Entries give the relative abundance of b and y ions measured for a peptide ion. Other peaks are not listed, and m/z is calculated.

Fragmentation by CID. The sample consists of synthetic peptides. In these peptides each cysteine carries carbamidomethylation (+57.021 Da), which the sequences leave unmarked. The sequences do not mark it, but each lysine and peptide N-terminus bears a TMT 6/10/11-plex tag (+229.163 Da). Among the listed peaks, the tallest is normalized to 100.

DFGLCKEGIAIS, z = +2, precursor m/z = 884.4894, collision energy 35
Ion at 345.197, int. 10 b1
Ion at 492.266, int. 2 b2
Ion at 549.287, int. 3 b3
Ion at 589.319, int. 1 y6
Ion at 590.333, int. 4 b6(2+)
Ion at 638.860, int. 2 y10(2+)
Ion at 654.855, int. 18 b7(2+)
Ion at 662.371, int. 4 b4
Ion at 683.365, int. 16 b8(2+)
Ion at 712.394, int. 2 y11(2+)
Ion at 739.908, int. 47 b9(2+)
Ion at 775.426, int. 100 b10(2+)
Ion at 822.402, int. 8 b5
Ion at 831.968, int. 62 b11(2+)
Ion at 946.577, int. 2 y7
Ion at 1106.608, int. 4 y8
Ion at 1179.660, int. 1 b6
Ion at 1219.692, int. 2 y9
Ion at 1276.713, int. 3 y10
Ion at 1308.702, int. 1 b7
Ion at 1423.782, int. 6 y11

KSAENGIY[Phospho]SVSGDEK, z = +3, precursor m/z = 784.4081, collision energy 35
Ion at 294.218, int. 3 b1(2+)
Ion at 337.734, int. 4 b2(2+)
Ion at 373.252, int. 9 b3(2+)
Ion at 376.276, int. 19 y1
Ion at 382.703, int. 1 y5(2+)
Ion at 437.774, int. 26 b4(2+)
Ion at 494.795, int. 3 b5(2+)
Ion at 505.318, int. 63 y2
Ion at 523.306, int. 41 b6(2+)
Ion at 579.848, int. 46 b7(2+)
Ion at 587.428, int. 8 b1
Ion at 597.268, int. 2 y8(2+)
Ion at 620.345, int. 15 y3
Ion at 653.810, int. 2 y9(2+)
Ion at 674.460, int. 4 b2
Ion at 677.367, int. 47 y4
Ion at 682.321, int. 3 y10(2+)
Ion at 701.363, int. 37 b8(2+)
Ion at 745.497, int. 37 b3
Ion at 764.399, int. 100 y5
Ion at 794.413, int. 21 b10(2+)
Ion at 803.864, int. 3 y12(2+)
Ion at 837.929, int. 10 b11(2+)
Ion at 839.382, int. 3 y13(2+)
Ion at 863.467, int. 19 y6
Ion at 866.440, int. 9 b12(2+)
Ion at 874.540, int. 17 b4
Ion at 923.953, int. 70 b13(2+)
Ion at 950.499, int. 31 y7
Ion at 988.583, int. 24 b5
Ion at 1045.604, int. 5 b6
Ion at 1158.688, int. 6 b7
Ion at 1193.529, int. 25 y8
Ion at 1306.613, int. 4 y9
Ion at 1363.634, int. 28 y10
Ion at 1477.677, int. 3 y11

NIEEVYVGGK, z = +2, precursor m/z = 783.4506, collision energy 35
Ion at 344.213, int. 38 b1
Ion at 376.276, int. 9 y1
Ion at 433.297, int. 15 y2
Ion at 457.297, int. 25 b2
Ion at 490.319, int. 85 y3
Ion at 490.784, int. 5 y7(2+)
Ion at 586.340, int. 57 b3
Ion at 589.387, int. 46 y4
Ion at 715.382, int. 91 b4
Ion at 752.450, int. 100 y5
Ion at 814.451, int. 64 b5
Ion at 851.519, int. 47 y6
Ion at 977.514, int. 67 b6
Ion at 980.561, int. 56 y7
Ion at 1076.583, int. 60 b7
Ion at 1109.604, int. 53 y8
Ion at 1133.604, int. 11 b8
Ion at 1190.625, int. 6 b9
Ion at 1222.688, int. 24 y9

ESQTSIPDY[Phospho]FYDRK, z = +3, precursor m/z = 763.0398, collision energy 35
Ion at 266.692, int. 32 y2(2+)
Ion at 324.206, int. 3 y3(2+)
Ion at 359.213, int. 10 b1
Ion at 376.276, int. 17 y1
Ion at 405.737, int. 4 y4(2+)
Ion at 446.245, int. 4 b2
Ion at 479.271, int. 4 y5(2+)
Ion at 532.377, int. 10 y2
Ion at 574.303, int. 12 b3
Ion at 600.786, int. 100 y6(2+)
Ion at 647.404, int. 4 y3
Ion at 658.300, int. 6 y7(2+)
Ion at 675.351, int. 12 b4
Ion at 706.826, int. 48 y8(2+)
Ion at 806.884, int. 12 y10(2+)
Ion at 810.467, int. 1 y4
Ion at 857.408, int. 29 y11(2+)
Ion at 875.467, int. 35 b6
Ion at 956.422, int. 9 b13(2+)
Ion at 957.536, int. 7 y5
Ion at 964.953, int. 24 y13(2+)
Ion at 1087.547, int. 36 b8
Ion at 1200.565, int. 2 y6
Ion at 1315.592, int. 3 y7
Ion at 1412.645, int. 6 y8
Ion at 1755.735, int. 7 b12

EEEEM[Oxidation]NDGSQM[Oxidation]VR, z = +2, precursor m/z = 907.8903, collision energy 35
Ion at 617.298, int. 14 b3
Ion at 693.335, int. 100 y6
Ion at 746.341, int. 14 b4
Ion at 1122.446, int. 100 b7

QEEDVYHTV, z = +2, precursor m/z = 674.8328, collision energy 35
Ion at 356.193, int. 6 y3
Ion at 358.229, int. 2 b1
Ion at 367.179, int. 1 y6(2+)
Ion at 487.271, int. 2 b2
Ion at 519.256, int. 3 y4
Ion at 565.769, int. 75 b7(2+)
Ion at 616.314, int. 100 b3
Ion at 618.325, int. 13 y5
Ion at 731.341, int. 26 b4
Ion at 733.352, int. 1 y6
Ion at 830.409, int. 19 b5
Ion at 862.394, int. 1 y7
Ion at 993.473, int. 51 b6
Ion at 1130.532, int. 3 b7

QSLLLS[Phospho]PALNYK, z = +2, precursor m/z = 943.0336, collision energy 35
Ion at 358.229, int. 14 b1
Ion at 376.276, int. 19 y1
Ion at 445.261, int. 13 b2
Ion at 539.339, int. 20 y2
Ion at 558.345, int. 36 b3
Ion at 653.382, int. 37 y3
Ion at 671.429, int. 56 b4
Ion at 720.907, int. 1 y10(2+)
Ion at 764.423, int. 1 y11(2+)
Ion at 766.466, int. 22 y4
Ion at 784.513, int. 49 b5
Ion at 837.503, int. 9 y5
Ion at 934.556, int. 100 y6
Ion at 951.511, int. 2 b6
Ion at 1101.554, int. 16 y7
Ion at 1119.601, int. 6 b8
Ion at 1214.638, int. 11 y8
Ion at 1232.685, int. 11 b9
Ion at 1327.722, int. 10 y9
Ion at 1346.728, int. 5 b10
Ion at 1440.807, int. 3 y10
Ion at 1509.792, int. 7 b11
Ion at 1527.839, int. 6 y11

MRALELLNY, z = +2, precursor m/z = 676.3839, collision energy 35
Ion at 296.124, int. 11 y2
Ion at 351.220, int. 3 b4(2+)
Ion at 361.211, int. 3 b1
Ion at 409.208, int. 2 y3
Ion at 415.741, int. 37 b5(2+)
Ion at 472.283, int. 32 b6(2+)
Ion at 517.312, int. 5 b2
Ion at 522.292, int. 2 y4
Ion at 528.826, int. 78 b7(2+)
Ion at 585.847, int. 100 b8(2+)
Ion at 588.349, int. 3 b3
Ion at 701.433, int. 6 b4
Ion at 830.476, int. 19 b5
Ion at 943.560, int. 26 b6
Ion at 991.557, int. 4 y8
Ion at 1056.644, int. 49 b7
Ion at 1170.687, int. 6 b8

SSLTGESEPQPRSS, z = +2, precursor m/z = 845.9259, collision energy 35
Ion at 317.202, int. 5 b1
Ion at 404.234, int. 10 b2
Ion at 446.236, int. 9 y4
Ion at 517.318, int. 12 b3
Ion at 574.294, int. 5 y5
Ion at 618.366, int. 14 b4
Ion at 644.312, int. 2 y12(2+)
Ion at 671.347, int. 100 y6
Ion at 675.387, int. 8 b5
Ion at 749.889, int. 22 b12(2+)
Ion at 793.405, int. 12 b13(2+)
Ion at 800.390, int. 14 y7
Ion at 804.430, int. 39 b6
Ion at 887.422, int. 24 y8
Ion at 891.462, int. 19 b7
Ion at 1016.464, int. 3 y9
Ion at 1020.505, int. 79 b8
Ion at 1073.486, int. 15 y10
Ion at 1117.557, int. 4 b9
Ion at 1174.533, int. 14 y11
Ion at 1245.616, int. 17 b10
Ion at 1287.618, int. 5 y12
Ion at 1374.650, int. 7 y13